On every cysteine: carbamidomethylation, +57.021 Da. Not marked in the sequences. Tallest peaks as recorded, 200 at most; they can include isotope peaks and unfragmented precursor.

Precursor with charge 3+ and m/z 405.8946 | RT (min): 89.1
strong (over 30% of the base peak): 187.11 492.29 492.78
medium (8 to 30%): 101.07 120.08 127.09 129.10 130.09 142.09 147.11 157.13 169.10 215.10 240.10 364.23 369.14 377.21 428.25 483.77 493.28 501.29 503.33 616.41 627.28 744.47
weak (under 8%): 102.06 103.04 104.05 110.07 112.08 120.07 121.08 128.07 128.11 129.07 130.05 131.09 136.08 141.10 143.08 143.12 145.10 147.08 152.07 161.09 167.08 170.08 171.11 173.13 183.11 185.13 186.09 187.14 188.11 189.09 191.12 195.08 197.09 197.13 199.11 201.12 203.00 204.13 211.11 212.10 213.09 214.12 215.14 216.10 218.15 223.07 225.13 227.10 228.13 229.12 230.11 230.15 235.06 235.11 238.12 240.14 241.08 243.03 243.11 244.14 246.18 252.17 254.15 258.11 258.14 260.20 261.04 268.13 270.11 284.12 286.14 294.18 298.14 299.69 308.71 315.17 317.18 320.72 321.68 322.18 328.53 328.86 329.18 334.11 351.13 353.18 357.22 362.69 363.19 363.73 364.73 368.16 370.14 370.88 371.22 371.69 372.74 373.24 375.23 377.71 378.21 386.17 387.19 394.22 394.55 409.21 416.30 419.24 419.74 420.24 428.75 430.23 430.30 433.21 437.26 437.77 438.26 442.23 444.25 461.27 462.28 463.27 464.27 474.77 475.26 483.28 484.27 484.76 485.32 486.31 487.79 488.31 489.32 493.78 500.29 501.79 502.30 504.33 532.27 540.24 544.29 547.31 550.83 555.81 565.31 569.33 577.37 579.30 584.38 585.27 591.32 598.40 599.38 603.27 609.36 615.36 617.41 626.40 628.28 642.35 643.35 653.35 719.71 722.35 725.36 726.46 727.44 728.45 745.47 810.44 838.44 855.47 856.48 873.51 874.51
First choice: DVQEQLSRLK - 99%
Monoisotopic mass: 1214.6619 Da
Error: +0.1 ppm
Backbone bonds with an ion: 9 of 9
Source protein: Rho-associated protein kinase 2 (ROCK2, O75116)
Location: 998-1007
Protein's organism: Homo sapiens
Neutral mass: 1214.662 Da
Peak annotations: 147.11 [y1], 260.20 [y2], 416.30 [y3], 503.33 [y4], 252.17 [y4 2+], 616.41 [y5], 308.71 [y5 2+], 744.47 [y6], 372.74 [y6 2+], 873.51 [y7], 437.26 [y7 2+], 501.29 [y8 2+], 550.83 [y9 2+], 215.10 [b2], 129.10 [y1-H2O], 130.09 [y1-NH3], 485.32 [y4-H2O], 486.31 [y4-NH3], 598.40 [y5-H2O], 726.46 [y6-H2O], 727.44 [y6-NH3], 363.73 [y6-H2O 2+], 364.23 [y6-NH3 2+], 492.29 [y8-H2O 2+], 492.78 [y8-NH3 2+], 197.09 [b2-H2O], 187.11 [a2], 315.17 [a3], 173.13 [internal LS-CO], 183.11 [internal LS-H2O], 201.12 [internal LS], 228.13 [internal VQ], 230.11 [internal QE-CO], 240.10 [internal QE-H2O], 244.14 [internal SR], 258.11 [internal QE], 329.18 [internal QLS], 368.16 [internal QEQ-H2O], 386.17 [internal QEQ], 101.07 [imm Q], 102.06 [imm E], 131.09 [y1-NH3 iso1], 188.11 [a2 iso1], 364.73 [y6-NH3 2+ iso1], 437.77 [y7 2+ iso1], 438.26 [y7 2+ iso2], 493.28 [y8-NH3 2+ iso1], 493.78 [y8-NH3 2+ iso2], 501.79 [y8 2+ iso1], 504.33 [y4 iso1], 617.41 [y5 iso1], 728.45 [y6-NH3 iso1], 745.47 [y6 iso1], 874.51 [y7 iso1]

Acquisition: Organism of origin: Homo sapiens. Conditions of this sample: material: colorectal tissue, microdissected cells (FFPE); clinical group: adenoma. The protease used was trypsin. Precursors were fragmented using HCD.